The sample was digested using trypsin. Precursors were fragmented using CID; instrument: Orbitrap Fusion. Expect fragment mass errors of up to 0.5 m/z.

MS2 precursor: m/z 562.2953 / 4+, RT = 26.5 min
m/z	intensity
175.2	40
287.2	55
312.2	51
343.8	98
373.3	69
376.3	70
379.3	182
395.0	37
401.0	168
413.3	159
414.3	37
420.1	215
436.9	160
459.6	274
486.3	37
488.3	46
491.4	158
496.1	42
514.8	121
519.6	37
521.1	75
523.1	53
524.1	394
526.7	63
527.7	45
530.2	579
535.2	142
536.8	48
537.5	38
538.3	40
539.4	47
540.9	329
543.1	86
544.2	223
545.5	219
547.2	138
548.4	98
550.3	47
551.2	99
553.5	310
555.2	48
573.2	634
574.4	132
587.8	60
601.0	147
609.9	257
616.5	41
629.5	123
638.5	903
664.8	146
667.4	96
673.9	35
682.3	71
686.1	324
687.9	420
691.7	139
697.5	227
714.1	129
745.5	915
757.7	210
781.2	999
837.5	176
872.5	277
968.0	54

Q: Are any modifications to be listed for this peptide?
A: Yes. Present: a TMT 6/10/11-plex tag on the N-terminus, a TMT 6/10/11-plex tag on K3 and carbamidomethylation on C14.

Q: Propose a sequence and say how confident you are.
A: [+229.1629]-SEK[+229.1629]DGAATGVDAIC[+57.0215]THR
Conf.: high, 98%
Alternative assignments: none

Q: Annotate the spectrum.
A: 781.2 b(12)^2, 745.5 b(11)^2, 638.5 b(9)^2, 573.2 y(4), 687.9 b(10)^2, 524.1 b(6)^2, 686.1 y(5), 872.5 y(7), 609.9 b(8)^2, 379.3 y(6)^2, 837.5 b(13)^2, 401.0 y(11)^3, 436.9 y(7)^2, 413.3 y(3), 601.0 y(11)^2 or b(8)-H2O^2, 664.8 y(13)^2, 691.7 b(16)^3, 574.4 y(4) isotope, 629.5 b(9)-H2O^2, 514.8 y(9)^2, 343.8 y(5)^2 or y(9)^3, 287.2 y(4)^2, 968.0 b(15)^2, 312.2 y(2), 555.2 y(4)-H2O, 488.3 b(5)^2, 175.2 y(1), 414.3 y(3) isotope, 486.3 y(8)^2

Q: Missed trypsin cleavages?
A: 1, after K3.